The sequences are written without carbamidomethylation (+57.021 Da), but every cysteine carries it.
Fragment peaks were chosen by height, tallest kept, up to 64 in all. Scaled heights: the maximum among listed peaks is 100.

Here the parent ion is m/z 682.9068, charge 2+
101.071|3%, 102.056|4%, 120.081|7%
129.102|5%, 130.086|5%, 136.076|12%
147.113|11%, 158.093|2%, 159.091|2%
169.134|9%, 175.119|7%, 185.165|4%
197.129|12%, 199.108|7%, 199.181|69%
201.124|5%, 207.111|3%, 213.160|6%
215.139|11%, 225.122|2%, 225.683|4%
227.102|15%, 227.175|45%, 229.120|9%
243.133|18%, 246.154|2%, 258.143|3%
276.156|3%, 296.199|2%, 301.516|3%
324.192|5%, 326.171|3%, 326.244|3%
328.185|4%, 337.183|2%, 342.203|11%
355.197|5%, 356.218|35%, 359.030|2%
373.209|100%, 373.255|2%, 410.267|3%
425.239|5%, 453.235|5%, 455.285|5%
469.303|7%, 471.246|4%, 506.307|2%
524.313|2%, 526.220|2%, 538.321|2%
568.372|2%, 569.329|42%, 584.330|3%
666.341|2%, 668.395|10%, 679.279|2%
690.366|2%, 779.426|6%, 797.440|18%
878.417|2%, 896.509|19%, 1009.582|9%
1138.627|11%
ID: LLELVEVPVPEK, almost certain
Modifications: none; Calculated mass: 1363.7963 Da; Share of listed intensity explained: 86%; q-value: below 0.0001
Ion assignments:
m/z 102.056: immonium E
m/z 129.102: y1-H2O
m/z 130.086: y1-NH3
m/z 147.113: y1
m/z 169.134: VP-CO internal
m/z 185.165: LV-CO internal
m/z 197.129: VP internal
m/z 199.108: PE-CO internal
m/z 199.181: a2
m/z 201.124: VE-CO internal
m/z 213.160: LV internal
m/z 215.139: LE-CO internal
m/z 225.122: LE-H2O internal
m/z 227.102: PE internal
m/z 227.175: b2
m/z 229.120: VE internal
m/z 243.133: LE internal
m/z 258.143: y2-H2O
m/z 276.156: y2
m/z 296.199: VPV internal
m/z 324.192: ELV-H2O internal
m/z 326.171: EVP internal
m/z 328.185: VEV internal
m/z 342.203: ELV internal
m/z 355.197: y3-H2O
m/z 356.218: b3
m/z 373.209: y3
m/z 425.239: VEVP internal
m/z 455.285: LELV internal
m/z 469.303: b4
m/z 471.246: ELVE internal
m/z 568.372: b5
m/z 569.329: y5
m/z 668.395: y6
m/z 779.426: y7-H2O
m/z 797.440: y7
m/z 896.509: y8
m/z 1138.627: y10

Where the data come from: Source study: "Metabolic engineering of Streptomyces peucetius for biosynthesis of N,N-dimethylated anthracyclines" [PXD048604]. Taxon: Streptomyces peucetius subsp. caesius. Peptides were generated by digestion with trypsin. These are HCD spectra acquired on Q Exactive HF.